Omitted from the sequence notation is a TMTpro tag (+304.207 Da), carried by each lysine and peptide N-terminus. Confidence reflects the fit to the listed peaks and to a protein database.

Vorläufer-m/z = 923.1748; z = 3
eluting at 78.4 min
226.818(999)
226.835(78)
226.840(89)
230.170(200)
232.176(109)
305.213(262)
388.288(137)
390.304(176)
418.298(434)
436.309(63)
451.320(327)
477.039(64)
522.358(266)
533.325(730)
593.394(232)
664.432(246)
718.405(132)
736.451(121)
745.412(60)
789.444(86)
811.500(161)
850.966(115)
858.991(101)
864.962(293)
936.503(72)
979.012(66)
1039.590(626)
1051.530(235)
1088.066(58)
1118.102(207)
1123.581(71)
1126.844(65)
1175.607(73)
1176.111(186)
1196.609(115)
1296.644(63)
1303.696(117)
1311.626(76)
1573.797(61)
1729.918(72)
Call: IN[+0.9840]GQAFDMNKPMFAAAK
Confidence: 99%
PTMs: deamidation on N2 | Formula: C106[13C]21H202N24[15N]6O33S2 | Calculated monoisotopic mass: 2766.5019 Da | Mass error: +0.3 ppm | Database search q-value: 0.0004 | Observed mass: 2766.503 Da
What each peak is: tag ion (305.21) | a1+ (390.30) | b1+ (418.30) | y1+ (451.32) | y2+ (522.36) | b2+ (533.33) | y3+ (593.39) | y4+ (664.43) | b4+ (718.41) | y8++ (736.45) | b5+ (789.44) | y5+ (811.50) | y10++ (858.99) | b10++ (864.96) | b6+ (936.50) | b12++ (979.01) | y7+ (1039.59) | b7+ (1051.53) | b14++ (1088.07) | y15++ (1118.10) | b15++ (1123.58) | y16++ (1175.61) | y16++ iso1 (1176.11)

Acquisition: Digestion of the proteins employed trypsin. MS/MS acquired on Orbitrap Fusion Lumos.